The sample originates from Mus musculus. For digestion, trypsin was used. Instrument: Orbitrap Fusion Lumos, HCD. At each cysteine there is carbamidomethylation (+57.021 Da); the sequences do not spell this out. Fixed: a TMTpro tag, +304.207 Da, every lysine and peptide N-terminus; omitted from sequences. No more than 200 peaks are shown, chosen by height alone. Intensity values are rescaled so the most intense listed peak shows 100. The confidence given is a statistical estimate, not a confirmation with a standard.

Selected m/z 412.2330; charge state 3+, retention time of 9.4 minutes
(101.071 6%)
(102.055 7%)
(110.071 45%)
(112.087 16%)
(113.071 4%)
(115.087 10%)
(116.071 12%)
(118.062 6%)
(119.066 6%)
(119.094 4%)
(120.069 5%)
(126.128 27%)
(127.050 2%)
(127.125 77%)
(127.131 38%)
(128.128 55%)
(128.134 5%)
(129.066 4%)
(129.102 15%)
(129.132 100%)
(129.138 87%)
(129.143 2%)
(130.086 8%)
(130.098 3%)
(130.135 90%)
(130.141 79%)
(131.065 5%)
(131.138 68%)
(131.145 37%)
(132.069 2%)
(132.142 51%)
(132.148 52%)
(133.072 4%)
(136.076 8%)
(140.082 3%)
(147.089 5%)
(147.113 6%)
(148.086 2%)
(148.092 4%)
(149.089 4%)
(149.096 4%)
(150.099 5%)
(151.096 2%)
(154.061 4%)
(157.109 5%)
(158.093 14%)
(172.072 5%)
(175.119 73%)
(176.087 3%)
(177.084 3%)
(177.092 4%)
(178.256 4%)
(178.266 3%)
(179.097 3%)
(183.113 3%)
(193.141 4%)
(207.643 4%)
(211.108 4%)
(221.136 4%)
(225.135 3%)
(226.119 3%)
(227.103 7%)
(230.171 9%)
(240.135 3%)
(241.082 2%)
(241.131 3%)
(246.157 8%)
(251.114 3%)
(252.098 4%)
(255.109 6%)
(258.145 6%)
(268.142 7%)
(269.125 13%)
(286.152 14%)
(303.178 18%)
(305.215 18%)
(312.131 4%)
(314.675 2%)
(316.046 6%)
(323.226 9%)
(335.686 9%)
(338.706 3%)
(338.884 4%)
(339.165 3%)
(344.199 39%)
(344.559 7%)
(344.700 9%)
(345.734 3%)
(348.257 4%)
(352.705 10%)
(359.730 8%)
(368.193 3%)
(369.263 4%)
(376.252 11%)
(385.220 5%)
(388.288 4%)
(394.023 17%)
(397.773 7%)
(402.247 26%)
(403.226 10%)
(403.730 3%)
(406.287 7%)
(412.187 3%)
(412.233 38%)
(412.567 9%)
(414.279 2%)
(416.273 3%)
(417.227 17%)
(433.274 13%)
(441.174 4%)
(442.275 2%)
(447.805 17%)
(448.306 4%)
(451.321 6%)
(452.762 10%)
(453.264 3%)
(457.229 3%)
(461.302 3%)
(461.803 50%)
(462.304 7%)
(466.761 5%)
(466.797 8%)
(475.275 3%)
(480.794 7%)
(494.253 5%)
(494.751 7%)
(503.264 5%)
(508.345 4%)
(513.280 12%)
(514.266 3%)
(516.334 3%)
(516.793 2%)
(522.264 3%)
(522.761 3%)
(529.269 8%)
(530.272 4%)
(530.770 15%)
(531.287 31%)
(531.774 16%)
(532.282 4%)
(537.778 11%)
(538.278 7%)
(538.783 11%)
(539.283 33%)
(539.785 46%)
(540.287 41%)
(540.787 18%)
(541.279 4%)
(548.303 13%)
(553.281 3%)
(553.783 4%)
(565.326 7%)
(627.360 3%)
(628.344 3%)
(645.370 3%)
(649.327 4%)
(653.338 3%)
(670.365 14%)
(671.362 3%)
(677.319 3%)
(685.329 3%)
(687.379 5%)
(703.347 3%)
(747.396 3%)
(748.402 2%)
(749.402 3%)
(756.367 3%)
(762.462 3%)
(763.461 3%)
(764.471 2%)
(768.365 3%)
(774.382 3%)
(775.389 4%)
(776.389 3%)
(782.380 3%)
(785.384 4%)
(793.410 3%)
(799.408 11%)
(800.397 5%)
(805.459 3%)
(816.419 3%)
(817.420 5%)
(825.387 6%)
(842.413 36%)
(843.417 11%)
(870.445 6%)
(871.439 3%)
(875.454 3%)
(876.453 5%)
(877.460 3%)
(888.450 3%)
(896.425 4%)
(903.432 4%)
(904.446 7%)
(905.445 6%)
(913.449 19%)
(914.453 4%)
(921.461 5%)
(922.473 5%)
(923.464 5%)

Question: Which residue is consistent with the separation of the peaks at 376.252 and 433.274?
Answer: Between the peaks lies a gap of 57.022, matching glycine (G), for which the residue mass is 57.021.

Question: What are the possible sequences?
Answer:
  AGDREVQR - 99%

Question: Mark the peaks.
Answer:
  101.071 imm. Q
  102.055 imm. E
  112.087 imm. R-NH3
  126.128 reporter ion
  127.125 reporter ion
  127.131 reporter ion
  128.128 reporter ion
  128.134 reporter ion
  129.132 reporter ion
  129.138 reporter ion
  129.143 reporter ion
  130.135 reporter ion
  130.141 reporter ion
  131.138 reporter ion
  131.145 reporter ion
  132.142 reporter ion
  132.148 reporter ion
  157.109 y_1-H2O
  158.093 y_1-NH3
  175.119 y_1
  268.142 y_6+++
  286.152 y_2-NH3
  303.178 y_2
  305.215 tag ion
  335.686 y_5-NH3++
  344.199 y_5++
  344.700 y_5++ isotope
  348.257 a_1
  352.705 b_4++
  376.252 b_1
  385.220 y_3-NH3
  402.247 y_3
  412.233 parent+++
  412.567 parent+++ isotope
  417.227 b_5++
  433.274 b_2
  466.761 b_6++
  513.280 y_4-H2O
  514.266 y_4-NH3
  531.287 y_4
  548.303 b_3
  670.365 y_5-NH3
  671.362 y_5-NH3 isotope
  785.384 y_6-NH3
  816.419 b_5-NH3
  842.413 y_7-NH3
  843.417 y_7-NH3 isotope